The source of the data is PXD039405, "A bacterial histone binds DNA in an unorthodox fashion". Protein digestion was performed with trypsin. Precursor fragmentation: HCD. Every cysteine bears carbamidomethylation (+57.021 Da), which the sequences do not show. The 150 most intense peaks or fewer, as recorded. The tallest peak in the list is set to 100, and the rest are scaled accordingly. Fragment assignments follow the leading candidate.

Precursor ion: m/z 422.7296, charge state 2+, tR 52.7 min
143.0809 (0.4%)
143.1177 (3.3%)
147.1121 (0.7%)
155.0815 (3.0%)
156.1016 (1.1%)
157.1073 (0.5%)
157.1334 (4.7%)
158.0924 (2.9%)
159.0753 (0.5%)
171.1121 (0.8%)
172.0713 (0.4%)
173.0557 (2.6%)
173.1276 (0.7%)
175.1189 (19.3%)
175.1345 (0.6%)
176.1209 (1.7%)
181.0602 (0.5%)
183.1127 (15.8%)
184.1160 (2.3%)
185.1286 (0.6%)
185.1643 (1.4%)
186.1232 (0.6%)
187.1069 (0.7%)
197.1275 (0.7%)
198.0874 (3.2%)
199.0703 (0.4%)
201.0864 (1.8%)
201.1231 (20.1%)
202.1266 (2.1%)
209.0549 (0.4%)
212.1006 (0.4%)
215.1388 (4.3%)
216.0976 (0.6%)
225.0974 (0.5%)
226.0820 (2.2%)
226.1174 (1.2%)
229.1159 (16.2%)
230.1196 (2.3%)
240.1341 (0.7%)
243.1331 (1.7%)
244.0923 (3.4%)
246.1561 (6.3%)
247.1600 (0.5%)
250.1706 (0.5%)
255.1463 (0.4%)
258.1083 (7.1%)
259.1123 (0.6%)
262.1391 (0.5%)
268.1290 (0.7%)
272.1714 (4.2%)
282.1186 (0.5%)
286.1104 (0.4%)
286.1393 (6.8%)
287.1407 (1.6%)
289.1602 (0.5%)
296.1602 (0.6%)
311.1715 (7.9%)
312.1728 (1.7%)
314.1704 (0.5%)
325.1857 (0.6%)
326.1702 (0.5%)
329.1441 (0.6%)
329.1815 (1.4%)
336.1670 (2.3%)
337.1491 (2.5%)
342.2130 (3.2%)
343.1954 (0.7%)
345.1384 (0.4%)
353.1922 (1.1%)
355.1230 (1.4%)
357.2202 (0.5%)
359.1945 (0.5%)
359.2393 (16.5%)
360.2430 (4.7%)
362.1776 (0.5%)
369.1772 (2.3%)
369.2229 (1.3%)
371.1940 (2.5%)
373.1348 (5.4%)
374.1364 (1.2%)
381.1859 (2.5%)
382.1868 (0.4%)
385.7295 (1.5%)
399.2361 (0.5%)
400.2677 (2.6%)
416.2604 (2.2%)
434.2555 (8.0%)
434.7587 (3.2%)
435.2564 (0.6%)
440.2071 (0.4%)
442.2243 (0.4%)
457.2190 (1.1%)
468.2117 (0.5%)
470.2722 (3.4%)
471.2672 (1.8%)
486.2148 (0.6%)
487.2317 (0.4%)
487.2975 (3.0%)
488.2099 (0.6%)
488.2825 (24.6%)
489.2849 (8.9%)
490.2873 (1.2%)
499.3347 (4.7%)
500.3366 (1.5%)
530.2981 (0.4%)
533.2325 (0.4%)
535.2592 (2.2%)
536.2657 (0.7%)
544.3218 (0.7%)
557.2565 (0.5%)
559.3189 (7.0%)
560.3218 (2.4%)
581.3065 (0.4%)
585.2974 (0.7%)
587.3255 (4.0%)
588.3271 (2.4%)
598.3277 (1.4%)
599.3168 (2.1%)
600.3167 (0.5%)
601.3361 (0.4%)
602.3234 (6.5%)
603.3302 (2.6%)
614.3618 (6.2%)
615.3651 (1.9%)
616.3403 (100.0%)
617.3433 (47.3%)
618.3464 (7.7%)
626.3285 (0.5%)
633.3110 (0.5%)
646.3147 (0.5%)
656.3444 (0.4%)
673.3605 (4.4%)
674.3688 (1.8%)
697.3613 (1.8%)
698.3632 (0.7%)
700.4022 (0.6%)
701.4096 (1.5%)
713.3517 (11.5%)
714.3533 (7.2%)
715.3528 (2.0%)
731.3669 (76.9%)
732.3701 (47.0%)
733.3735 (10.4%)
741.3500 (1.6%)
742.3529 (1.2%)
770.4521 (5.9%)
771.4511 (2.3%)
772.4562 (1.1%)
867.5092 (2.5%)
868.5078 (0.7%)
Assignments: y1 = 175.12; y2 = 246.16; y3 = 359.24; y4 = 488.28; y5 = 559.32; y6 = 616.34; y7 = 731.37; b2 = 229.12; b3 = 286.14; b5 = 486.21; y1-H2O = 157.11; y1-NH3 = 158.09; y3-NH3 = 342.21; y4-H2O = 470.27; y6-H2O = 598.33; y6-NH3 = 599.32; y7-H2O = 713.35; b3-H2O = 268.13; b5-H2O = 468.21; a2 = 201.12; IA-CO internal = 157.13; DG internal = 173.06; IA internal = 185.13; AE internal = 201.09; EI-CO internal = 215.14; EI internal = 243.13; DGA internal = 244.09; GAE internal = 258.11; AEI-H2O internal = 296.16; AEI internal = 314.17; GAEI internal = 371.19; DGAE internal = 373.13; y1 M+1 = 176.12; a2 M+1 = 202.13; b2 M+1 = 230.12; y2 M+1 = 247.16; GAE internal M+1 = 259.11; b3 M+1 = 287.14; y3 M+1 = 360.24; DGAE internal M+1 = 374.14; y4 M+1 = 489.28; y4 M+2 = 490.29; y5 M+1 = 560.32; y6-NH3 M+1 = 600.32; y6 M+1 = 617.34; y6 M+2 = 618.35; y7-H2O M+1 = 714.35; y7-H2O M+2 = 715.35; y7 M+1 = 732.37; y7 M+2 = 733.37
Candidate: LDGAEIAR (prob. 0.99)
Modifications: none
Formula: C35H61N11O13
Monoisotopic mass: 843.4450 Da
Intensity explained: 75%
Backbone bonds with an ion: 7 of 7
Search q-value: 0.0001
From protein: Small ribosomal subunit protein uS3 (rpsC, Q6MJ20)
Neutral mass: 843.445 Da
Stretches of unproven order: none